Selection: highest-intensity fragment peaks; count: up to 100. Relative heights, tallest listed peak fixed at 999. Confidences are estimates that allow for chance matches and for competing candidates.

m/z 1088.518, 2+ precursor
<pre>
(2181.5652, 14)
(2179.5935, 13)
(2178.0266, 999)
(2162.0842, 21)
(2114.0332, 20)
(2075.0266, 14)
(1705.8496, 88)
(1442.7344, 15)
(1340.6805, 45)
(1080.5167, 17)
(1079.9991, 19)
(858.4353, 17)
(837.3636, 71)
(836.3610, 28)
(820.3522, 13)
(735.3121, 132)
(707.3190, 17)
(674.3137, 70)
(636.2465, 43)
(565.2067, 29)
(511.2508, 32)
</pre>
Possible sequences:
1. SGC(cam)LM(ox)AVTPQGSIAIYGGYSK [0.90]
Mods: carbamidomethylation on C3 and oxidation on M5
Calculated mass: 2175.0340 Da
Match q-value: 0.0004
Neutral mass: 2175.021 Da
Stretches of unproven order: S1-M5, P9-I13, A14-I15, G17-K21
Peak annotations:
y5	511.2508
b5	565.2067
b6	636.2465
y6	674.3137
a7	707.3190
b7	735.3121
b8	836.3610
y8	858.4353
precursor-NH3++	1079.9991
y13	1340.6805

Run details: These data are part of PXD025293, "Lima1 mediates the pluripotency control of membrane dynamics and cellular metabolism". The sample was obtained from Mus musculus. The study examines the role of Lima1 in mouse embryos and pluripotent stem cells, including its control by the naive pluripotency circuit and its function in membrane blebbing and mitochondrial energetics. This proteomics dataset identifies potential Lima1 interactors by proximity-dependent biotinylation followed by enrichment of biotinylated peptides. Sample details: treatment: proximity-dependent biotinylation of Lima1 interactors; extract: anti-biotin antibody enrichment of biotinylated peptides. Digested with trypsin. Data were collected on timsTOF Pro. These are deconvoluted peaks, so an ion of higher charge, the precursor included, can appear at its 1+ m/z.